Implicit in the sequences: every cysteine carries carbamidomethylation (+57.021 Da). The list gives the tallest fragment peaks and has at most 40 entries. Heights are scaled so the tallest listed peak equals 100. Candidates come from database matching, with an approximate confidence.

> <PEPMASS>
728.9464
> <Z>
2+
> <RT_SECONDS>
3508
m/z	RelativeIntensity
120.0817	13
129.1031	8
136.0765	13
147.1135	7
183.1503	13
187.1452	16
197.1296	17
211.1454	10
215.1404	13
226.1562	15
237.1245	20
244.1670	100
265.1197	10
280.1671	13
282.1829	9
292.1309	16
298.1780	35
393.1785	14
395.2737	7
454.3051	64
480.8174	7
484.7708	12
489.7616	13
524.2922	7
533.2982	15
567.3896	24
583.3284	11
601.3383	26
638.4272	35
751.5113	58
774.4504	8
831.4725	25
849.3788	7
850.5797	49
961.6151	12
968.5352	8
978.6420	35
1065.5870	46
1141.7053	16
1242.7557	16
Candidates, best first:
  LTTYQVLALPIPK, 0.99
Molecular formula: C70H117N15O18
Protein: WD repeat and SOCS box-containing protein 2 (WSB2, Q9NYS7)
Residues: 381-393
Observed mass: 1455.878 Da
Ions assigned: 147.1135: y1+, 244.1670: y2+, 454.3051: y4+, 567.3896: y5+, 638.4272: y6+, 751.5113: y7+, 850.5797: y8+, 978.6420: y9+, 1141.7053: y10+, 1242.7557: y11+, 215.1404: b2+, 129.1031: y1-H2O+, 226.1562: y2-H2O+, 961.6151: y9-NH3+, 197.1296: b2-H2O+, 298.1780: b3-H2O+, 187.1452: a2+, 183.1503: int(LP-CO), 211.1454: int(LP), 237.1245: int(TY-CO), 265.1197: int(TY), 282.1829: int(ALP), 292.1309: int(YQ), 393.1785: int(TYQ), 136.0765: imm. Y

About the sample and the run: The sample was sourced from Homo sapiens. Peptides were fragmented with HCD.